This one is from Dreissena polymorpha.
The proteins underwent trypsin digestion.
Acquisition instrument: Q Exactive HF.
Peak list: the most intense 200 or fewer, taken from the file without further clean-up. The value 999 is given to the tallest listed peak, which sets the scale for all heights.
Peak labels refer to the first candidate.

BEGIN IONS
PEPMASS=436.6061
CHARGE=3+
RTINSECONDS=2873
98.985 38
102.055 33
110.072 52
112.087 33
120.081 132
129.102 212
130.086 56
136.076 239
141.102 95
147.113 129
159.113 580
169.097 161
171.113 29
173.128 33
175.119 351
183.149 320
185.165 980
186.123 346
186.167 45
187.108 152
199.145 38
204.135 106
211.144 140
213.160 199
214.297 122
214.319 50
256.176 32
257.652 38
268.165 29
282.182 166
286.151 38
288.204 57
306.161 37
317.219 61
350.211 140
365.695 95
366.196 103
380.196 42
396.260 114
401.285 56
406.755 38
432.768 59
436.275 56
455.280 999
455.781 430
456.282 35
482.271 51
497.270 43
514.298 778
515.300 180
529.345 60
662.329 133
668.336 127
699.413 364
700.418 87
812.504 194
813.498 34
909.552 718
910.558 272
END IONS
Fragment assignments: y1 +R 175.119 | y4 +PIE 514.298 | y4++ 257.652 | y5 +K(+57.02) 699.413 | y5++ 350.211 | y6 +L 812.504 | y6++ 406.755 | y7 +P 909.552 | y7++ 455.280 | b2 +LV 213.160 | y2-H2O 286.151 | y4-NH3 497.270 | b3-H2O 282.182 | a2 185.165 | int VS-CO 159.113 | int VS-H2O 169.097 | int PL-CO 183.149 | int VS 187.108 | int PL 211.144 | int PLK(+57.02) 396.260 | imm(E) 102.055 | imm(R-NH3) 112.087 | a2 isotope 186.167 | y7++ isotope 455.781 | y7++ 2nd isotope 456.282 | y4 isotope 515.300 | y5 isotope 700.418 | y7 isotope 910.558
Match: LVSVPLK(+57.02)PIER
Assignment confidence: good
Other possibilities: none in contention
PTMs: carbamidomethylation on K7; Elemental formula: C60H106N16O16; Monoisotopic mass: 1306.7973 Da; Mass error: -0.6 ppm; Backbone bonds with an ion: 6 of 10; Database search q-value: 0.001; From protein: Reelin (DPMN_004902, A0A9D4RW06); Organism: Dreissena polymorpha; Neutral mass: 1306.796 Da